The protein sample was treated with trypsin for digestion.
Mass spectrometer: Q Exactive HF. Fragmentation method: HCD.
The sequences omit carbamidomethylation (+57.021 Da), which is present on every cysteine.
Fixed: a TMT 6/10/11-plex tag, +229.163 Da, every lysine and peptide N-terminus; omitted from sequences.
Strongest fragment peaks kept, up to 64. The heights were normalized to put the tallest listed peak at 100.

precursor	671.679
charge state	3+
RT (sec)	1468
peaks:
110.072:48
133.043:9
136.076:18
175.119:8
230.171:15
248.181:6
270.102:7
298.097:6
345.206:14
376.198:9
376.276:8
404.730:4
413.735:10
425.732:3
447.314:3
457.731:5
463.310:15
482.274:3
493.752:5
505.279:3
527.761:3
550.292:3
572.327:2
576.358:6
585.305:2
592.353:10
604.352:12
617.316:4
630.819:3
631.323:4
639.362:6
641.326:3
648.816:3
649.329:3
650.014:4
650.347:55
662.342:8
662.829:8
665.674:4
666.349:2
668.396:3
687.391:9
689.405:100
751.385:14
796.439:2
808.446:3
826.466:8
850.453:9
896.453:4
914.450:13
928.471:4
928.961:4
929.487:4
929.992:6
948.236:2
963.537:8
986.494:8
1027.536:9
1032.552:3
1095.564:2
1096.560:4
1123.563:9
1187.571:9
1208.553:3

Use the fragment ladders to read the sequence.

The precursor at m/z 671.679, charge 3+, has a neutral mass of 2012.015 Da.

Reading from the C-terminal end, the y series starts at water plus a proton (19.018):
y1 376.276: +357.258 = K(+229.16)
y2 463.310: +87.034 = S
y3 592.353: +129.043 = E
y4 689.405: +97.052 = P
y5 826.466: +137.061 = H
y6 986.494: +160.028 = C(+57.02)
Delta mass, final y ion to intact peptide (MH+): 1026.53 = unidentified residues

b ions: N-terminus first, starting mass one proton (1.007):
b? 505.279: +504.272 = a gap that could be F + Q, or M(+15.99) + Q, after taking off the terminal +229.16
b? 604.352: +99.073 = V
b? 751.385: +147.033 = M(+15.99)
b? 914.450: +163.065 = Y
b? 1027.536: +113.086 = L/I
b? 1187.571: +160.035 = C(+57.02)

These singly charged ions give only part of the sequence: <gap 504.272>VM(+15.99)YLCHPESK. Each L may be isoleucine.

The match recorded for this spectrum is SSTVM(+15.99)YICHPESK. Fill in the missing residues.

- (+229.16)-SST: calculated 504.275, observed 504.272
Calculated mass 2012.011 Da; observed 2012.015 Da.

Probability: 99%
Assignments:
H immonium: 110.072
C(cam) immonium: 133.043
Y immonium: 136.076
tag ion: 230.171
int. CH-CO: 270.102
int. CH: 298.097
y4++: 345.206
y1: 376.276
y5-H2O++: 404.730
y5++: 413.735
y2: 463.310
y6++: 493.752
b3: 505.279
y7++: 550.292
a4: 576.358
y3: 592.353
b4: 604.352
p-CH4SO+++: 650.347
p-H2O+++: 665.674
b5-CH4SO: 687.391
y4: 689.405
b5: 751.385
y5-H2O: 808.446
y5: 826.466
b6-CH4SO: 850.453
b6: 914.450
b7-CH4SO: 963.537
y6: 986.494
b7: 1027.536
b8-CH4SO: 1123.563
b8: 1187.571